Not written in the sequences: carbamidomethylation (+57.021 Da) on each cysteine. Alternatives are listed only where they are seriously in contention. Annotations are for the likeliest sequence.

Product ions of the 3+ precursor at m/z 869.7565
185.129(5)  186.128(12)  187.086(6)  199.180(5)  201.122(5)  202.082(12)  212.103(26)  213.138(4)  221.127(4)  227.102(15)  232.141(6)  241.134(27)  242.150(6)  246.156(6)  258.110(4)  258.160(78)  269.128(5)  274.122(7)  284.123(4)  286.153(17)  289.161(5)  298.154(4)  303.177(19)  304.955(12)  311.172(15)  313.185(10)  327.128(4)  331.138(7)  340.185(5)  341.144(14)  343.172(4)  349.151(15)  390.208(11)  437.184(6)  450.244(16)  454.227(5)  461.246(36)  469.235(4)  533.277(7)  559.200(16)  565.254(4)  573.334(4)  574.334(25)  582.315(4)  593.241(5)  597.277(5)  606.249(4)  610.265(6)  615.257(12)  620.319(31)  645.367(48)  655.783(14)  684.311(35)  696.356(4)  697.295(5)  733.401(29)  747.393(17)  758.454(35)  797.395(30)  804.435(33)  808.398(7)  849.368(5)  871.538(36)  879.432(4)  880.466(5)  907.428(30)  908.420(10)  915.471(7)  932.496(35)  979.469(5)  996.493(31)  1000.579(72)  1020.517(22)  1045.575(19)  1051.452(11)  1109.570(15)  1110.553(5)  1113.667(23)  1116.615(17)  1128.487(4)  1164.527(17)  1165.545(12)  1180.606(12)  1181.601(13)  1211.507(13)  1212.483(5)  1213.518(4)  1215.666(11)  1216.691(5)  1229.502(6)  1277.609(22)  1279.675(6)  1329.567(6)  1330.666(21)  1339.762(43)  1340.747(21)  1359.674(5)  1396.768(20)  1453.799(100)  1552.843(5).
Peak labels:
ion	m/z
b2	202.082
y2	246.156
y3-17	286.153
y3	303.177
b3-18	331.138
b3	349.151
y4	450.244
y5-64	533.277
b6-17	593.241
y5	597.277
b6	610.265
y6	684.311
b7	697.295
y7-64	733.401
y7	797.395
y8-64	804.435
y9-64	932.496
y9-17	979.469
y9	996.493
y10-64	1045.575
y10	1109.570
y11-64	1116.615
y11	1180.606
y11+i	1181.601
b12-18	1211.507
b12-17	1212.483
b12	1229.502
y12	1279.675
Call: NSFGGFSSTQDTVVALQALSM(ox)FGAR 99%
Mods: oxidation on M21; Elemental formula: C113H175N31O38S; Monoisotopic mass: 2606.2435 Da; Intensity explained: 28%; Backbone bonds with an ion: 15 of 24; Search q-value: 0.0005; Source protein: Uncharacterized protein (DPMN_108189, A0A9D4QKP6); Position in protein: 606-630; Protein's organism: Dreissena polymorpha; Observed mass: 2606.248 Da; Order not shown by the fragments: N1-S2, G4-F6, S8-T12, Q17-A18, A24-R25
Further peaks fit a co-eluting peptide: WVGGPEIELIAIATGGR (2+), giving y2 232.141, y3 289.161, y4 390.208, y5 461.246, y7 645.367, y8 758.454, y9 871.538, y10 1000.579, y14 1396.768, y15 1453.799

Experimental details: Sample origin: Dreissena polymorpha. Proteolysis: trypsin. Mass spectrometer: Q Exactive HF.